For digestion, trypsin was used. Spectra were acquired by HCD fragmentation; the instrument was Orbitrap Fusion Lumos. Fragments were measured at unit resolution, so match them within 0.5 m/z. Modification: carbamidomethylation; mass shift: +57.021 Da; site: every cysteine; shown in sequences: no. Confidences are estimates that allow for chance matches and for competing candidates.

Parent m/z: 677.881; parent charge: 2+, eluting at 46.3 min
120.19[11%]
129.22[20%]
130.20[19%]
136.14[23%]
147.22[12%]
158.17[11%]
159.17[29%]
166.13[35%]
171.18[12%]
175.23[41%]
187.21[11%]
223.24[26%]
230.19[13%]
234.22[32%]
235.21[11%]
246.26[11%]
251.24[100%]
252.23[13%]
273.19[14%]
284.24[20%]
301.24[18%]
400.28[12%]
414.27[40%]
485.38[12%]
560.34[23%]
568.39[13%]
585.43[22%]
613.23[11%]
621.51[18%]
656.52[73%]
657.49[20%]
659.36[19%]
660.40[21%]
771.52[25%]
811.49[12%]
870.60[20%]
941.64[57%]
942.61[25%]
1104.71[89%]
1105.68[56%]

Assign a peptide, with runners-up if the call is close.
LHYAVDAPLSIR
ID confidence: confident

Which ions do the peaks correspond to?
251.24 (b2+), 1104.71 (y10+), 656.52 (y6+), 941.64 (y9+), 1105.68 (y10+ iso1), 175.23 (y1+), 414.27 (b3+), 223.24 (a2+), 942.61 (y9+ iso1), 771.52 (y7+), 136.14 (immonium Y), 585.43 (y5+), 870.60 (y8+), 657.49 (y6+ iso1), 621.51 (y11++), 568.39 (y5-NH3+), 485.38 (b4+), 158.17 (y1-NH3+)

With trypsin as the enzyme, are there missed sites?
Zero missed sites.

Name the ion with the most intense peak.
The m/z 251.24 peak is b2+, meaning the first 2 residues (LH), charge 1+.